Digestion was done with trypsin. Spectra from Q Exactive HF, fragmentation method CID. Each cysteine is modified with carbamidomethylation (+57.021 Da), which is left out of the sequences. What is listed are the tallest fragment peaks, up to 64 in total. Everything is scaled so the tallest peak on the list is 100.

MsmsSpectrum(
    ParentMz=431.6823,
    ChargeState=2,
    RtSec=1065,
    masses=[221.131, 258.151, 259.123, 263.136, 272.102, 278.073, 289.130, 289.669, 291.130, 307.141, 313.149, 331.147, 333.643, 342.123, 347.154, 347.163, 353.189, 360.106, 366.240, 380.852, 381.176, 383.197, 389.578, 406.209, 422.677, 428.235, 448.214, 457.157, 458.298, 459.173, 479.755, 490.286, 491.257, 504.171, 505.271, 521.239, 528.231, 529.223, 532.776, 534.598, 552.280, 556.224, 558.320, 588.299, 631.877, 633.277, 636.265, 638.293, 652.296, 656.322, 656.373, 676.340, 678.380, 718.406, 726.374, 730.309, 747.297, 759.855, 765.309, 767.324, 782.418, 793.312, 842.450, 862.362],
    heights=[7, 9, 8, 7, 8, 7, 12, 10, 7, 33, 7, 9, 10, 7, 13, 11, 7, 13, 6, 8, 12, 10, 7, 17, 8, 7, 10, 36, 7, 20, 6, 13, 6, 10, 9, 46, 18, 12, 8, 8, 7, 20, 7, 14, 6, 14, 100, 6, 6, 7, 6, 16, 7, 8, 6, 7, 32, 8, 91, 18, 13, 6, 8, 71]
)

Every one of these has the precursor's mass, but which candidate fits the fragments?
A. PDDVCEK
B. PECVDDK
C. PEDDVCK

PEDDVCK (C).

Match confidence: 0.98
Fragment assignments:
307.141	y2
406.209	y3
521.239	y4
636.265	y5
765.309	y6
342.123	b3
457.157	b4
556.224	b5
747.297	y6-H2O
528.231	a5
422.677	prec-H2O++
862.362	prec
360.106	int. EDD
459.173	int. EDDV